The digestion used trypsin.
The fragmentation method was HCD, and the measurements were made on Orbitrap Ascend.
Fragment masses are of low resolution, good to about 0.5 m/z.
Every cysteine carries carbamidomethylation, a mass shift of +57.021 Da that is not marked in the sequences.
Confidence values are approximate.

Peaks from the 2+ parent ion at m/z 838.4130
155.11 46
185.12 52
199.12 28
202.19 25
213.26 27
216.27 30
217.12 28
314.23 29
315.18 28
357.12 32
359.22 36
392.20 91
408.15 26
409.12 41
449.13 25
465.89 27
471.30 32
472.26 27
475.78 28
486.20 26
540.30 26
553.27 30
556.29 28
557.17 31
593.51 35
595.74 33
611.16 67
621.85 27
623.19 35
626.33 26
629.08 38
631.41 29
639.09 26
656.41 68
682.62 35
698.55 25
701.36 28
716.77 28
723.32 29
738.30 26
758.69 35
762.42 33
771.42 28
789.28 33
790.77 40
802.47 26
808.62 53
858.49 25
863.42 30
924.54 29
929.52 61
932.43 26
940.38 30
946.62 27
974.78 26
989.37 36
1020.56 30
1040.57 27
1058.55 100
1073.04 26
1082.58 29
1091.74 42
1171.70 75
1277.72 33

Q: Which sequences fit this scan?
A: FDEILEASDGIMVAR[Label:13C(6)15N(4)]
Confidence in the match: high, 99%

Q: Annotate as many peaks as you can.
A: [(185.12, "y1"), (486.20, "y4"), (656.41, "y6"), (771.42, "y7"), (858.49, "y8"), (929.52, "y9"), (1058.55, "y10"), (1171.70, "y11"), (392.20, "b3"), (1020.56, "b9"), (1040.57, "y10-H2O"), (698.55, "y13-H2O^2")]

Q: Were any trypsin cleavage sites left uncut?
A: No missed sites.